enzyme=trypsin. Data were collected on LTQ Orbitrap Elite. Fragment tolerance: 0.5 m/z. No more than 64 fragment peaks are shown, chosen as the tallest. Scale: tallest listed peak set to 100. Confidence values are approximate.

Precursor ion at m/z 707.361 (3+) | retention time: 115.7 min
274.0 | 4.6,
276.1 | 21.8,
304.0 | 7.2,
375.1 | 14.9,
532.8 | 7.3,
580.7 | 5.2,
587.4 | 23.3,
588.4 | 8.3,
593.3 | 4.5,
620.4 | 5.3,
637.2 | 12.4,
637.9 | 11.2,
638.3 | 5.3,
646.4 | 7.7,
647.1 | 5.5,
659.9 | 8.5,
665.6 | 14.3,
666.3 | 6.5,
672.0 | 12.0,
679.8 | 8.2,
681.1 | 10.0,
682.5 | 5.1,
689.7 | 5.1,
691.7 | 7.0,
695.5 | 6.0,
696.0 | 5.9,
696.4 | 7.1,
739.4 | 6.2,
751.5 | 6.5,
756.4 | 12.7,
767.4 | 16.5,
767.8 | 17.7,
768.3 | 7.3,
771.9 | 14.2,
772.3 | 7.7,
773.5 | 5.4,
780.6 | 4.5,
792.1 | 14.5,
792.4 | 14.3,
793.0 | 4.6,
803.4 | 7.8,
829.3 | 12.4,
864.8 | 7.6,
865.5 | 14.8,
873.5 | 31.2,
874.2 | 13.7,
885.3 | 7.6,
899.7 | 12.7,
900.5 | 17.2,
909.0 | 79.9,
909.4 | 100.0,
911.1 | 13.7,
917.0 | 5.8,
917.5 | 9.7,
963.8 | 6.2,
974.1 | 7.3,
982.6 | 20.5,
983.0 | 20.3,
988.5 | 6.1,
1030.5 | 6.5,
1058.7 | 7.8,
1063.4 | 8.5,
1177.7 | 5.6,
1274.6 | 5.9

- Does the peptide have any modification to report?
  Reportable modification: yes; carbamidomethylation on the N-terminus.

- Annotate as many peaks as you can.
  276.1: a2+; 304.0: b2+; 375.1: b3+; 587.4: y5+; 588.4: y5+ M+1; 637.2: y12++ or b11-H2O++; 646.4: b11++; 756.4: y14++; 767.8: b14++; 772.3: y7+; 792.1: y15++; 829.3: y8+; 873.5: y16++; 909.4: y17++; 917.0: b17++; 982.6: y18++; 1063.4: y10+

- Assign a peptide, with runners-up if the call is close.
  [Carbamidomethyl]-VFAYATHPIFSGNAANNLR (strong, 85%)

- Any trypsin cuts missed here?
  None present.

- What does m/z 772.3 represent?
  m/z 772.3, ion y7+, the last 7 residues (NAANNLR), charge 1+.